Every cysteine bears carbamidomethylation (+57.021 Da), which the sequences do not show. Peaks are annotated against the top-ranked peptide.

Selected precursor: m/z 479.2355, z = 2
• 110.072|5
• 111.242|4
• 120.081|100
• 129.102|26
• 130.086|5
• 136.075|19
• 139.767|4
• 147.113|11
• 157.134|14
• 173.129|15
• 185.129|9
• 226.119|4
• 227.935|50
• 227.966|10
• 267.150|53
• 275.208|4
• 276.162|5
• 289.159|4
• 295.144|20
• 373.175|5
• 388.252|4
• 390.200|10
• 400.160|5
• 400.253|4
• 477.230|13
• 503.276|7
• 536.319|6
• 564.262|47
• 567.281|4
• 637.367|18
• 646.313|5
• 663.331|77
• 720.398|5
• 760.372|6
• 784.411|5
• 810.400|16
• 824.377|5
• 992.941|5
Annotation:
Imm-F	120.081
y6	663.331
a2	267.150
y5	564.262
y1-H2O	129.102
b2	295.144
y7	810.400
y4	477.230
y1	147.113
y3	390.200
y1-NH3	130.086
y3-NH3	373.175
Proposed sequence: FFVSSNEK, 0.90
Modifications: none; Molecular formula: C44H64N10O14; Theoretical neutral mass: 956.4603 Da; Mass error: -4.1 ppm; Matched intensity: 63%; Bond coverage: 6 of 7; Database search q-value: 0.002; Protein: Mannose-binding protein C (MBL2, G5CAB8); Protein positions: 136-143; Taxon: Heterocephalus glaber; Measured neutral mass: 956.456 Da; Order not fixed by the main ion series: N6-E7

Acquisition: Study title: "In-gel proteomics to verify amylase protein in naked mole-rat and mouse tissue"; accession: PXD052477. Species listed for the study: Mus musculus and Heterocephalus glaber. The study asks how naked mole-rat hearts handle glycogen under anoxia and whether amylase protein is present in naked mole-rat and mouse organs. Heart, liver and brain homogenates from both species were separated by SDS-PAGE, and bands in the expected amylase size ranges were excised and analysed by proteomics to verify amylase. Sample details: extract: in-gel tryptic digest. Peptides were generated by digestion with trypsin. Setup: Orbitrap Exploris 480, HCD.